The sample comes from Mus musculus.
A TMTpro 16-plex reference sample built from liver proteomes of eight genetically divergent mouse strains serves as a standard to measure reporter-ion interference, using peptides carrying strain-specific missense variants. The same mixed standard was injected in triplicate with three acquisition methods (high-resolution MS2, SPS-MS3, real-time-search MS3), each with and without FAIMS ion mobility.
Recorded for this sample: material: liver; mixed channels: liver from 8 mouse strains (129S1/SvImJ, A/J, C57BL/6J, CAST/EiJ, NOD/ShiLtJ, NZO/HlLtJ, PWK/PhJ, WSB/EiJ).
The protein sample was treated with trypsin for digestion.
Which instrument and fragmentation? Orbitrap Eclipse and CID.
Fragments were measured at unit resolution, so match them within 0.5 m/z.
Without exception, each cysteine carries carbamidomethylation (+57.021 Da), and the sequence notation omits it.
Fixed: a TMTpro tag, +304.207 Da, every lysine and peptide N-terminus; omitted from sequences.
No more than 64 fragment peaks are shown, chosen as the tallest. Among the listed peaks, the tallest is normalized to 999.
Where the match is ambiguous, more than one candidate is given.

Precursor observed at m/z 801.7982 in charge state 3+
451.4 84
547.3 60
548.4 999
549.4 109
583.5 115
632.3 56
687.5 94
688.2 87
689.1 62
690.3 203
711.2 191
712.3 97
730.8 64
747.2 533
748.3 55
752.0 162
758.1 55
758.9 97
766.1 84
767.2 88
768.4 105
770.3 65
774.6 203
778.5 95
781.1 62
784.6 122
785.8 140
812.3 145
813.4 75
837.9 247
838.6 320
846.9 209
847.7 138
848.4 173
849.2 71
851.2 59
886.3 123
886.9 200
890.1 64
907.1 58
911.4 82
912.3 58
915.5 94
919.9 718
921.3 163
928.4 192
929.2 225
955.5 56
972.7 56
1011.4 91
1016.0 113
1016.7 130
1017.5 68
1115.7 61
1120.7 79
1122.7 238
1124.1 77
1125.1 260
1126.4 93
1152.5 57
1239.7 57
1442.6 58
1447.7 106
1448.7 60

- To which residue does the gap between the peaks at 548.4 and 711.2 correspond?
  Between the peaks lies a gap of 162.8, matching tyrosine (Y), for which the residue mass is 163.1.

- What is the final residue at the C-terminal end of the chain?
  Lysine, i.e. K.

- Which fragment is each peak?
  451.4 = y1 +K, 548.4 = y2 +P, 711.2 = y3 +Y, 812.3 = y4 +T, 911.4 = y5 +V, 921.3 = b5, 583.5 = b7^2 +ED, 690.3 = b9^2 +TI, 747.2 = b10^2 +I, 846.9 = b12^2 +VT, 928.4 = b13^2 +Y, 632.3 = b3-H2O, 837.9 = b12-H2O^2, 919.9 = b13-H2O^2 or b13-NH3^2, 549.4 = y2 iso1, 712.3 = y3 iso1, 813.4 = y4 iso1, 912.3 = y5 iso1

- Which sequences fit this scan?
  FVVRDEDTIIVTYPK (confidence 99%)

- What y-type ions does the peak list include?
  y1, y2, y3, y4 and y5.

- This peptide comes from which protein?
  Sulfotransferase 2A8 (Sult2a8, Q8BGL3), residues 30 to 44.